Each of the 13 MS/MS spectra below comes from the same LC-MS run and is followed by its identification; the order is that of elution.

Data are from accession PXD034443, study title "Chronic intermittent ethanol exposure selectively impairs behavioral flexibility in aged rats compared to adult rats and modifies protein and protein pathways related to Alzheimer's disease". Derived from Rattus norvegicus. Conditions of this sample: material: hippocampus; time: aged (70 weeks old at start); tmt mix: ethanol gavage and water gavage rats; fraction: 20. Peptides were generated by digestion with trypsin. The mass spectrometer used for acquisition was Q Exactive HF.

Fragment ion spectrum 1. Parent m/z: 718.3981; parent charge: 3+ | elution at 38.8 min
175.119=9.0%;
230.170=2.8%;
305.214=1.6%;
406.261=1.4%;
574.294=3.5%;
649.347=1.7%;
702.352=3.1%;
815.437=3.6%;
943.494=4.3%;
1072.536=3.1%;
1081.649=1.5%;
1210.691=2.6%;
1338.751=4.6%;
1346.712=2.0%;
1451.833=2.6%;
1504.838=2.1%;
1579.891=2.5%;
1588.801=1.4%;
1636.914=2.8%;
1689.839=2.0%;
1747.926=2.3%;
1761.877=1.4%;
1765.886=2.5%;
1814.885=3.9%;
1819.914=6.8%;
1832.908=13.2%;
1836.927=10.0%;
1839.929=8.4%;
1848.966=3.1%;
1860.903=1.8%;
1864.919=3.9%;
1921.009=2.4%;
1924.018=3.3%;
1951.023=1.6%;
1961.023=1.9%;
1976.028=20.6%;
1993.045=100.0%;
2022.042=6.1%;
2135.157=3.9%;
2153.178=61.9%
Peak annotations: 175.119 (y1+ +R) | 574.294 (y5+) | 702.352 (y6+ +Q) | 815.437 (y7+ +L) | 943.494 (y8+ +Q) | 1072.536 (y9+ +E) | 1504.838 (y10+ +K(tmtpro)) | 1747.926 (y12+ +NE) | 406.261 (b1+ +(tmtpro)-T) | 649.347 (b3+ +NE) | 1081.649 (b4+ +K(tmtpro)) | 1210.691 (b5+ +E) | 1338.751 (b6+ +Q) | 1451.833 (b7+ +L) | 1579.891 (b8+ +Q) | 1636.914 (b9+ +G) | 2153.178 (precursor+) | 305.214 (cleaved tag)
Suggested sequence: (tmtpro)-TNEK(tmtpro)EQLQGLNDR
Probability correct: 99%
Mass error: -0.4 ppm | Bond coverage: 9 of 12 | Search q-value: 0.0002 | Neutral mass: 2152.172 Da

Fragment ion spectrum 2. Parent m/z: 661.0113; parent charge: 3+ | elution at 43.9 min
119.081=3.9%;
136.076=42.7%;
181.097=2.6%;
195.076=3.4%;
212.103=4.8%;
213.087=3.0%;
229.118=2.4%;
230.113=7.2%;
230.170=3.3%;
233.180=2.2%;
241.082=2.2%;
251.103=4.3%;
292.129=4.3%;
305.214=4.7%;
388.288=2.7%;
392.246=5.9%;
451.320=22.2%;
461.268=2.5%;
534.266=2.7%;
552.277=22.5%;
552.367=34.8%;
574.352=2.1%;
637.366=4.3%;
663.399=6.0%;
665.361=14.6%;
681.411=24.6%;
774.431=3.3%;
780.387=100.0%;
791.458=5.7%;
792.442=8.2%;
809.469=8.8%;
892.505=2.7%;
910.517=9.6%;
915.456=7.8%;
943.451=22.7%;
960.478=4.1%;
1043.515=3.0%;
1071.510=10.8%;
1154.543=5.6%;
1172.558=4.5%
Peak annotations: 451.320 (y1+ +K(tmtpro)) | 552.367 (y2+ +T) | 681.411 (y3+ +E) | 809.469 (y4+ +Q) | 910.517 (y5+ +T) | 392.246 (b1+ +(tmtpro)-S) | 552.277 (b2+ +C(cam)) | 665.361 (b3+ +L) | 780.387 (b4+ +D) | 943.451 (b5+ +Y) | 1071.510 (b6+ +Q) | 1172.558 (b7+ +T) | 663.399 (y3-H2O+) | 791.458 (y4-H2O+) | 792.442 (y4-NH3+) | 892.505 (y5-H2O+) | 534.266 (b2-H2O+) | 1154.543 (b7-H2O+) | 637.366 (a3+) | 915.456 (a5+) | 1043.515 (a6+) | 212.103 (internal QT-H2O) | 229.118 (internal LD) | 230.113 (internal QT) | 292.129 (internal YQ) | 136.076 (imm Y) | 305.214 (cleaved tag)
Suggested sequence: (tmtpro)-SC(cam)LDYQTQETK(tmtpro)
Probability correct: 99%
Mass error: +0.1 ppm | Bond coverage: 10 of 10 | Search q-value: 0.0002 | Neutral mass: 1980.012 Da

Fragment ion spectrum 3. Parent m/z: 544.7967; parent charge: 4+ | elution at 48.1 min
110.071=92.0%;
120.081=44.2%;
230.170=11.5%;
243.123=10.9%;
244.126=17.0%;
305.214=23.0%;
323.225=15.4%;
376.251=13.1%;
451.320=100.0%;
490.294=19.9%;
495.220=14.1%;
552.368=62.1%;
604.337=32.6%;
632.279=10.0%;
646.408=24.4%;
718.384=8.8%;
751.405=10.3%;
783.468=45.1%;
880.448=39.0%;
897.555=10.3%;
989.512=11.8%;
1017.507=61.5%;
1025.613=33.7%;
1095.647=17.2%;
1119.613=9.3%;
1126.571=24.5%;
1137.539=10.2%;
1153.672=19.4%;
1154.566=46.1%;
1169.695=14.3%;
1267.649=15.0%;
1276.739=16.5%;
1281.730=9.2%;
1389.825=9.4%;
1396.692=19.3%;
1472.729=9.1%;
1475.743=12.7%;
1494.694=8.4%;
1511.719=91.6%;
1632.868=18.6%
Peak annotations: 451.320 (y1+ +K(tmtpro)) | 552.368 (y2+ +T) | 376.251 (b1+ +(tmtpro)-A) | 490.294 (b2+ +N) | 604.337 (b3+ +N) | 751.405 (b4+ +F) | 880.448 (b5+ +E) | 1017.507 (b6+ +H) | 1154.566 (b7+ +H) | 1267.649 (b8+ +I) | 1396.692 (b9+ +E) | 1511.719 (b10+ +D) | 1137.539 (b7-NH3+) | 1494.694 (b10-NH3+) | 989.512 (a6+) | 1126.571 (a7+) | 495.220 (internal HIED) | 110.071 (imm H) | 120.081 (imm F) | 305.214 (cleaved tag)
Suggested sequence: (tmtpro)-ANNFEHHIEDLTK(tmtpro)
Probability correct: 99%
Mass error: +0.3 ppm | Bond coverage: 12 of 12 | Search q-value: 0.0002 | Neutral mass: 2175.158 Da

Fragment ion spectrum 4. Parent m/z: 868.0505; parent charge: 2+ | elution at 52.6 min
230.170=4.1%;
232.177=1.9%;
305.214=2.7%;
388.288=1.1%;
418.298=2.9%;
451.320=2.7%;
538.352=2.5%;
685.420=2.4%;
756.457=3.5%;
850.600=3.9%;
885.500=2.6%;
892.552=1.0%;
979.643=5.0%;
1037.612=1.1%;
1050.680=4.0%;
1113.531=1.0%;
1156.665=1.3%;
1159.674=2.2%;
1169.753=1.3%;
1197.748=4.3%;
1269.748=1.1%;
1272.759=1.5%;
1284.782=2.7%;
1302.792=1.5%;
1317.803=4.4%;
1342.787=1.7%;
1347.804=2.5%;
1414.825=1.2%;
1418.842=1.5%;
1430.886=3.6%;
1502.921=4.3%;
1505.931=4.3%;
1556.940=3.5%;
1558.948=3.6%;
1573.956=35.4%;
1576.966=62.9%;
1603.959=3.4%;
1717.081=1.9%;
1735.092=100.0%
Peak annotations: 451.320 (y1+ +K(tmtpro)) | 538.352 (y2+ +S) | 685.420 (y3+ +F) | 756.457 (y4+ +A) | 885.500 (y5+ +E) | 1317.803 (y6+ +K(tmtpro)) | 418.298 (b1+ +(tmtpro)-L) | 850.600 (b2+ +K(tmtpro)) | 979.643 (b3+ +E) | 1050.680 (b4+ +A) | 1197.748 (b5+ +F) | 1284.782 (b6+ +S) | 1169.753 (a5+) | 1735.092 (precursor+) | 305.214 (cleaved tag)
Suggested sequence: (tmtpro)-LK(tmtpro)EAFSK(tmtpro)
Probability correct: 90%
Mass error: +0.2 ppm | Bond coverage: 6 of 6 | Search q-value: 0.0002 | Neutral mass: 1734.086 Da

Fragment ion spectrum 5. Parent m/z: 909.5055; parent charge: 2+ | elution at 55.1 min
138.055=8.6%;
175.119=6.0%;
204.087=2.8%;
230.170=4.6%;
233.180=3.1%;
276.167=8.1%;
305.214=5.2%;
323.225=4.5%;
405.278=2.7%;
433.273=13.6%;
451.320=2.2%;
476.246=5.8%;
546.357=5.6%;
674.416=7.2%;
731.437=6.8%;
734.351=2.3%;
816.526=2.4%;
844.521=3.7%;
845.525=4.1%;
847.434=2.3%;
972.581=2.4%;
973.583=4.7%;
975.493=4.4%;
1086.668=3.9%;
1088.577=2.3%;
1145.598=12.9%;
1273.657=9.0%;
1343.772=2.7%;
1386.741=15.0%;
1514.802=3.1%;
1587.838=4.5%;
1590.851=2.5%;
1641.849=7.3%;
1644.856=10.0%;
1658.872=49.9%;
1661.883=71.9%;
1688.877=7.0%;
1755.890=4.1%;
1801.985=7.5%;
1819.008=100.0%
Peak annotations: 175.119 (y1+ +R) | 276.167 (y2+ +T) | 476.246 (y4+ +AE) | 433.273 (b1+ +(tmtpro)-Q) | 546.357 (b2+ +L) | 674.416 (b3+ +Q) | 731.437 (b4+ +G) | 844.521 (b5+ +I) | 972.581 (b6+ +Q) | 405.278 (a1+) | 816.526 (a5+) | 305.214 (cleaved tag)
Suggested sequence: (tmtpro)-QLQGIQIQEAETR
Probability correct: 90%
Mass error: -0.2 ppm | Bond coverage: 9 of 12 | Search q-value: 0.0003 | Neutral mass: 1816.996 Da

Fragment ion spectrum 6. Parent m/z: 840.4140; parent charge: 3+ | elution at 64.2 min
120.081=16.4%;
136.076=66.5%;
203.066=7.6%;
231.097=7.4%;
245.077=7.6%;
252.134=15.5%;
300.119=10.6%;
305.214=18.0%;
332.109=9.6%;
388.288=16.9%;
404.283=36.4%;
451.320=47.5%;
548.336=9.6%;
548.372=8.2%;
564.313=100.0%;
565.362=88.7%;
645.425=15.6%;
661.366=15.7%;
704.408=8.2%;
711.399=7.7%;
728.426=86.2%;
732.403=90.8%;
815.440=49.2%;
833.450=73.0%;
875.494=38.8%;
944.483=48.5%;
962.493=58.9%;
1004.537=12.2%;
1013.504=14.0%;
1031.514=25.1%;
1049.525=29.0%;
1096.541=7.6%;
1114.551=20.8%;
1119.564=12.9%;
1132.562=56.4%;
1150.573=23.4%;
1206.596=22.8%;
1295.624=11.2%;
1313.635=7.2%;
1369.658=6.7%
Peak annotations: 451.320 (y1+ +K(tmtpro)) | 565.362 (y2+ +N) | 728.426 (y3+ +Y) | 875.494 (y4+ +F) | 1004.537 (y5+ +E) | 1119.564 (y6+ +D) | 1206.596 (y7+ +S) | 1369.658 (y8+ +Y) | 404.283 (b1+ +(tmtpro)-V) | 564.313 (b2+ +C(cam)) | 661.366 (b3+ +P) | 732.403 (b4+ +A) | 833.450 (b5+ +T) | 962.493 (b6+ +E) | 1049.525 (b7+ +S) | 1150.573 (b8+ +T) | 1313.635 (b9+ +Y) | 548.336 (y2-NH3+) | 711.399 (y3-NH3+) | 815.440 (b5-H2O+) | 944.483 (b6-H2O+) | 1031.514 (b7-H2O+) | 1132.562 (b8-H2O+) | 1295.624 (b9-H2O+) | 704.408 (a4+) | 203.066 (internal SD) | 231.097 (internal TE) | 245.077 (internal DE) | 332.109 (internal SDE) | 120.081 (imm F) | 136.076 (imm Y) | 305.214 (cleaved tag)
Suggested sequence: (tmtpro)-VC(cam)PATESTYSDEFYNK(tmtpro)
Probability correct: 99%
Mass error: +0.7 ppm | Bond coverage: 15 of 15 | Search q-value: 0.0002 | Neutral mass: 2518.220 Da

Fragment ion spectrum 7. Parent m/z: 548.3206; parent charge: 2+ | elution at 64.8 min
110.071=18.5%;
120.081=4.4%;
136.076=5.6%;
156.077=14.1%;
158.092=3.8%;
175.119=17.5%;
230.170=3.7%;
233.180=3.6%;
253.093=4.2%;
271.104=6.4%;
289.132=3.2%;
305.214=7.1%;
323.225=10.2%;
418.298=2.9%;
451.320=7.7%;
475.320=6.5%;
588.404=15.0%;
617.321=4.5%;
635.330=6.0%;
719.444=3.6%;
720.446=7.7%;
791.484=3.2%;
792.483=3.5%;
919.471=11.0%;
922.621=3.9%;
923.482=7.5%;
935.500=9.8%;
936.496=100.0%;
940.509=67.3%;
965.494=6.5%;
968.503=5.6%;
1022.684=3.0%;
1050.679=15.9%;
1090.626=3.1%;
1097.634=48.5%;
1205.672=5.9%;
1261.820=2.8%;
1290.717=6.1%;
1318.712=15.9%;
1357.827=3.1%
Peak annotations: 175.119 (y1+ +R) | 475.320 (b2+ +(tmtpro)-GL) | 588.404 (b3+ +L) | 719.444 (b4+ +M) | 158.092 (y1-NH3+) | 289.132 (y2-NH3+) | 305.214 (cleaved tag)
Suggested sequence: (tmtpro)-GLLMAMR
Probability correct: 90%
Mass error: +0.1 ppm | Bond coverage: 4 of 6 | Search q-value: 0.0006 | Neutral mass: 1094.627 Da

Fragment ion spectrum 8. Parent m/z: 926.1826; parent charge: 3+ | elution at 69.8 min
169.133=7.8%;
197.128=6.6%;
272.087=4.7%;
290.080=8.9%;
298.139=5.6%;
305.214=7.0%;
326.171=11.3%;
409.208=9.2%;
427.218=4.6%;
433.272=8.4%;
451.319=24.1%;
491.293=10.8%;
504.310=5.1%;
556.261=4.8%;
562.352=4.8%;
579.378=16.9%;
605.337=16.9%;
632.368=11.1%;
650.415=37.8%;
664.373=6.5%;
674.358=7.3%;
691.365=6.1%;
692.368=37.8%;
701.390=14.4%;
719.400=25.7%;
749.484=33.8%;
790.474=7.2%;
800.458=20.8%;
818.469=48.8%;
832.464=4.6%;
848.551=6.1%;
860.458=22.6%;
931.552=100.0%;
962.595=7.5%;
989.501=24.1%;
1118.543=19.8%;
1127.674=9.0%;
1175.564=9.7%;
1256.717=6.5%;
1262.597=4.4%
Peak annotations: 451.319 (y1+ +K(tmtpro)) | 579.378 (y2+ +Q) | 650.415 (y3+ +A) | 749.484 (y4+ +V) | 848.551 (y5+ +V) | 962.595 (y6+ +N) | 433.272 (b1+ +(tmtpro)-Q) | 504.310 (b2+ +A) | 632.368 (b4+ +GA) | 719.400 (b5+ +S) | 818.469 (b6+ +V) | 931.552 (b7+ +L) | 1127.674 (b9+ +PV) | 1256.717 (b10+ +E) | 562.352 (y2-NH3+) | 701.390 (b5-H2O+) | 800.458 (b6-H2O+) | 790.474 (a6+) | 169.133 (internal PV-CO) | 197.128 (internal PV) | 326.171 (internal PVE) | 427.218 (internal PVET) | 556.261 (internal PVETE) | 305.214 (cleaved tag)
Suggested sequence: (tmtpro)-QAGASVLPVETEAQENVVAQK(tmtpro)
Probability correct: 99%
Mass error: -0.1 ppm | Bond coverage: 14 of 20 | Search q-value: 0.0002 | Neutral mass: 2775.526 Da

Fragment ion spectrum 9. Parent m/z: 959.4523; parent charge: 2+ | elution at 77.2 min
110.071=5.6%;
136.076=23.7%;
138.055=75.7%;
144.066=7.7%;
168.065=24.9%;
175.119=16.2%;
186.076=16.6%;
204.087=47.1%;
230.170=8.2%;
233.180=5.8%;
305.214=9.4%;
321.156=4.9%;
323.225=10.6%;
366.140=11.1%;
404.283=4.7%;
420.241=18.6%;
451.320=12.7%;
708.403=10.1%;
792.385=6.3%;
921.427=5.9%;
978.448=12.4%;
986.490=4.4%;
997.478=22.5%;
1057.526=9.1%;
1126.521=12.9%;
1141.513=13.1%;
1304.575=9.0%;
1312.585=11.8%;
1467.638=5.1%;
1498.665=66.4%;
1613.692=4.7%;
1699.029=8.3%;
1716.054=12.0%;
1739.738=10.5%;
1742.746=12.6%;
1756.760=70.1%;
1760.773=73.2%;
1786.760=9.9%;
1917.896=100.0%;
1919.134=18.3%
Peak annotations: 175.119 (y1+ +R) | 997.478 (y7+) | 1126.521 (y8+ +E) | 1312.585 (y10+ +GE) | 1498.665 (y11+ +W) | 420.241 (b1+ +(tmtpro)-D) | 792.385 (b4+ +WGE) | 921.427 (b5+ +E) | 978.448 (b6+ +G) | 1141.513 (b7+ +Y) | 1304.575 (b8+ +Y) | 1467.638 (b9+ +Y) | 321.156 (y2-NH3+) | 1917.896 (precursor+) | 136.076 (imm Y) | 305.214 (cleaved tag)
Suggested sequence: (tmtpro)-DWGEEGYYYLYR
Probability correct: 99%
Mass error: -0.3 ppm | Bond coverage: 9 of 11 | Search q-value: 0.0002 | Neutral mass: 1916.890 Da

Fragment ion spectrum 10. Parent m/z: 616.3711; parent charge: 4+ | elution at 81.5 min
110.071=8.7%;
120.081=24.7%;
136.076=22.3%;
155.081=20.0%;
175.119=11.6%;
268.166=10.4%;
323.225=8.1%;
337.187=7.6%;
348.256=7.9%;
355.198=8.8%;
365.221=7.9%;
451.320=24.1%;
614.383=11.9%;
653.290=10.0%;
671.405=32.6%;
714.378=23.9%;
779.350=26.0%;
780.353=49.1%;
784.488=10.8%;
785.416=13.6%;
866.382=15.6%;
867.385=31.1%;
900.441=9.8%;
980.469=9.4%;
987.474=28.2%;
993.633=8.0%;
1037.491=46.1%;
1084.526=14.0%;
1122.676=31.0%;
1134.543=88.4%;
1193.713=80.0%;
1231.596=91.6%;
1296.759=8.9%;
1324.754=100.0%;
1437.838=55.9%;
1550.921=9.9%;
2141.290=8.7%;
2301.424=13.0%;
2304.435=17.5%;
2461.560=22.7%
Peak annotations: 451.320 (y1+ +K(tmtpro)) | 614.383 (y2+ +Y) | 671.405 (y3+ +G) | 784.488 (y4+ +L) | 993.633 (b4+) | 1122.676 (b5+ +E) | 1193.713 (b6+ +A) | 1324.754 (b7+ +M) | 1437.838 (b8+ +L) | 1550.921 (b9+ +L) | 1296.759 (a7+) | 136.076 (imm Y)
Suggested sequence: (tmtpro)-K(tmtpro)NAAEAMLLQLGYK(tmtpro)
Probability correct: 99%
Mass error: +0.2 ppm | Bond coverage: 10 of 13 | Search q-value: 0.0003 | Neutral mass: 2461.455 Da

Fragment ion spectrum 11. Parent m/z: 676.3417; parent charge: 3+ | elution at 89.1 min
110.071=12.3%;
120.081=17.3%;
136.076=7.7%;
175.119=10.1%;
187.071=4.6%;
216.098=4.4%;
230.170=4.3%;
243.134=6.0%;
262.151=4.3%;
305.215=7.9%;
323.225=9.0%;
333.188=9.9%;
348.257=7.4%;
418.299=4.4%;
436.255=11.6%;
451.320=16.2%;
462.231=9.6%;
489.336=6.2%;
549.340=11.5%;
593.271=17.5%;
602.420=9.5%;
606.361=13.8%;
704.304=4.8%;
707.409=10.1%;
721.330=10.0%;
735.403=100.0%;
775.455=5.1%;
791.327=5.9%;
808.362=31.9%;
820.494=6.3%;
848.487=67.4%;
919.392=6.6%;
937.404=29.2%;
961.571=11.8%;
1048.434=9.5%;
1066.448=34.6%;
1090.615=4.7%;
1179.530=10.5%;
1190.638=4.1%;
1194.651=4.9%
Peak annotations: 175.119 (y1+ +R) | 262.151 (y2+ +S) | 333.188 (y3+ +A) | 462.231 (y4+ +E) | 593.271 (y5+ +M) | 721.330 (y6+ +Q) | 808.362 (y7+ +S) | 937.404 (y8+ +E) | 1066.448 (y9+ +E) | 1179.530 (y10+ +L) | 436.255 (b1+ +(tmtpro)-M) | 549.340 (b2+ +L) | 606.361 (b3+ +G) | 735.403 (b4+ +E) | 848.487 (b5+ +L) | 961.571 (b6+ +L) | 1090.615 (b7+ +E) | 704.304 (y6-NH3+) | 919.392 (y8-H2O+) | 1048.434 (y9-H2O+) | 707.409 (a4+) | 820.494 (a5+) | 187.071 (internal GE) | 216.098 (internal SQ) | 243.134 (internal EL) | 305.215 (cleaved tag)
Suggested sequence: (tmtpro)-MLGELLEESQMEASR
Probability correct: 99%
Mass error: -0.1 ppm | Bond coverage: 14 of 14 | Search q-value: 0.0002 | Neutral mass: 2026.003 Da

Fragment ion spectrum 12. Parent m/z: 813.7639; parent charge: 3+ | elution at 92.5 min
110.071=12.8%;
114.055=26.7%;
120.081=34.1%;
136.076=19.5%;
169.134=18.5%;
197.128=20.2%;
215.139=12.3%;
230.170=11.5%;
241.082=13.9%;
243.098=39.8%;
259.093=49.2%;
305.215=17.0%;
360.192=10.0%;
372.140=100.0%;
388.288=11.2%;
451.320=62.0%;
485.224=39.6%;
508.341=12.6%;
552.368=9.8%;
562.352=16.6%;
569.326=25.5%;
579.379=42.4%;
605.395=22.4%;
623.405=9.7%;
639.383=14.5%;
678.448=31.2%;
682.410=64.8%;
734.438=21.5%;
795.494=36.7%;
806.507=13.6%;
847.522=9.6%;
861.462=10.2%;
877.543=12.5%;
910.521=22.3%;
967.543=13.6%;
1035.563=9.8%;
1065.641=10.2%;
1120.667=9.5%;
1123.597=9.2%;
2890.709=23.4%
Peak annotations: 451.320 (y1+ +K(tmtpro)) | 579.379 (y2+ +Q) | 678.448 (y3+ +V) | 806.507 (y4+ +Q) | 877.543 (y5+ +A) | 1120.667 (y8+ +GVS) | 114.055 (b1+ +(ac)-A) | 243.098 (b2+ +E) | 372.140 (b3+ +E) | 485.224 (b4+ +L) | 562.352 (y2-NH3+) | 169.134 (internal PV-CO) | 197.128 (internal PV) | 215.139 (internal IT) | 241.082 (internal EE-H2O) | 259.093 (internal EE) | 360.192 (internal PVY) | 136.076 (imm Y) | 305.215 (cleaved tag)
Suggested sequence: (ac)-AEELITPVYC(cam)TGVSAQVQK(tmtpro)
Probability correct: 99%
Mass error: +0.5 ppm | Bond coverage: 10 of 18 | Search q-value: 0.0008 | Neutral mass: 2438.270 Da

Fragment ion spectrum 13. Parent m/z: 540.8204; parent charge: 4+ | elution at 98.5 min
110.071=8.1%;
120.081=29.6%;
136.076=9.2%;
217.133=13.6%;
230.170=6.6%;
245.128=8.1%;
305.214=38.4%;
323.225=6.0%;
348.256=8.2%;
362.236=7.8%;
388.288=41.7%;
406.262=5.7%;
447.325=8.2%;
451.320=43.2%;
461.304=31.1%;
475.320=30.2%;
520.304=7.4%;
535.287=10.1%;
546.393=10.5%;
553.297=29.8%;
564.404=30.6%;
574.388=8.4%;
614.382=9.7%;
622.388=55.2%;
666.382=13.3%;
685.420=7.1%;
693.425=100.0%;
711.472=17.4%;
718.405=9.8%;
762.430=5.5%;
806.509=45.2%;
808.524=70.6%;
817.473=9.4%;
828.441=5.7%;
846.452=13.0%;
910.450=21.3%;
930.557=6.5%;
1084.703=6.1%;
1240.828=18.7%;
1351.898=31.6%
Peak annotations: 451.320 (y1+ +K(tmtpro)) | 614.382 (y2+ +Y) | 685.420 (y3+ +A) | 520.304 (b2+ +(tmtpro)-QS) | 762.430 (b4+ +LE) | 846.452 (b5-NH3+) | 136.076 (imm Y) | 305.214 (cleaved tag)
Suggested sequence: (tmtpro)-QSLETIC(cam)LLLAYK(tmtpro)
Probability correct: 90%
Mass error: +0.2 ppm | Bond coverage: 5 of 12 | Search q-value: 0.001 | Neutral mass: 2159.252 Da